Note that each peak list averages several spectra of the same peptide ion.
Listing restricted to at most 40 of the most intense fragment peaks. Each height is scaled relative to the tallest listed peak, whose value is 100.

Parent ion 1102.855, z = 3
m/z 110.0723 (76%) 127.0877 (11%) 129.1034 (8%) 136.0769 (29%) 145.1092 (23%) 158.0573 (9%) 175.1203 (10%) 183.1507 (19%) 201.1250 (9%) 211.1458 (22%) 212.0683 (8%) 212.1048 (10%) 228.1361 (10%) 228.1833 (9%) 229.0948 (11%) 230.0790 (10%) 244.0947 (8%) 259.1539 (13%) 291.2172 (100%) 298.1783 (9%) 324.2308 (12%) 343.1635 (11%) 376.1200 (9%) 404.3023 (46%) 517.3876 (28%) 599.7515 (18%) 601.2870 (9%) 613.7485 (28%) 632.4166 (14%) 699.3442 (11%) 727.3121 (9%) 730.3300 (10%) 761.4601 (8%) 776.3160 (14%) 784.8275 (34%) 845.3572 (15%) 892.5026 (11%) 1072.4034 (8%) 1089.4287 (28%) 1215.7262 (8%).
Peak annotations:
291.2172 → y1
404.3023 → y2
517.3876 → y3
632.4166 → y4
761.4601 → y5
892.5026 → y6
1215.7262 → y9
259.1539 → b1
601.2870 → b4
730.3300 → b5
845.3572 → b6
1089.4287 → b8
613.7485 → b9++
727.3121 → b11++
784.8275 → b12++
1072.4034 → b8-NH3
776.3160 → b12-NH3++
183.1507 → internal PL-CO
211.1458 → internal PL
228.1361 → internal LN
229.0948 → internal NN
230.0790 → internal ND
244.0947 → internal NE
298.1783 → internal SPL
324.2308 → internal PLL
343.1635 → internal LND
376.1200 → internal MED
699.3442 → internal PLLMED
110.0723 → imm H
136.0769 → imm Y
145.1092 → whole tag
Candidates: {"[iTRAQ4plex]-NNNNEDEDHLNDLC[Carbamidomethyl]YSPLLMEDIIK[iTRAQ4plex]": "firm"}
Modifications: an iTRAQ 4-plex tag on the N-terminus, carbamidomethylation on C14 and an iTRAQ 4-plex tag on K25; Calculated mass: 3305.5424 Da; Stretches of unproven order: E7-D8, L10-N11, L13-S16, P17-L19

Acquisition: This one is from Plasmodium falciparum. MS/MS fragmentation: HCD.